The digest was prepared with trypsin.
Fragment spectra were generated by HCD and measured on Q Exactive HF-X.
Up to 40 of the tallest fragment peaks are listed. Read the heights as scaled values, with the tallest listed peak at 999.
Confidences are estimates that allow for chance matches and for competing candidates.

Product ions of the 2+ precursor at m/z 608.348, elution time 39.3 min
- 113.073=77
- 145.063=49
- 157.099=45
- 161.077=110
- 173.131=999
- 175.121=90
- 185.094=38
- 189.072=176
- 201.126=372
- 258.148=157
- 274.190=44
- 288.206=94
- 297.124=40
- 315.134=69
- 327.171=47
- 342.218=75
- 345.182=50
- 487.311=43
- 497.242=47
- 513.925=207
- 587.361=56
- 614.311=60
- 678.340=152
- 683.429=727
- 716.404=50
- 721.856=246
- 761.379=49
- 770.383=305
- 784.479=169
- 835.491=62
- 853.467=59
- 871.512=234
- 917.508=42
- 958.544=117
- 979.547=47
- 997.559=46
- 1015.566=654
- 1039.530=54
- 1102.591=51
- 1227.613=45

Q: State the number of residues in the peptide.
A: 12 residues.

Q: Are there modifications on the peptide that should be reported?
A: Modifications to report: none.

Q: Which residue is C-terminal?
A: Arginine (R).

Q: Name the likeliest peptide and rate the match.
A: {"SLGSSTPVNVVR": "firm, 99%"}

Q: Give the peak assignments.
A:
173.131 → a2
683.429 → y6
1015.566 → y10
201.126 → b2
871.512 → y8
784.479 → y7
258.148 → b3
958.544 → y9
175.121 → y1
342.218 → y6++
345.182 → b4
145.063 → int GS
327.171 → b4-H2O
997.559 → y10-H2O
274.190 → y2

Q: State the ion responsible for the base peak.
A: The peak at m/z 173.131 is assigned to a2, which represents the first 2 residues (SL), charge 1+, minus CO.

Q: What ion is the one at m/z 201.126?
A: m/z 201.126 is labelled b2, which refers to the first 2 residues (SL), charge 1+.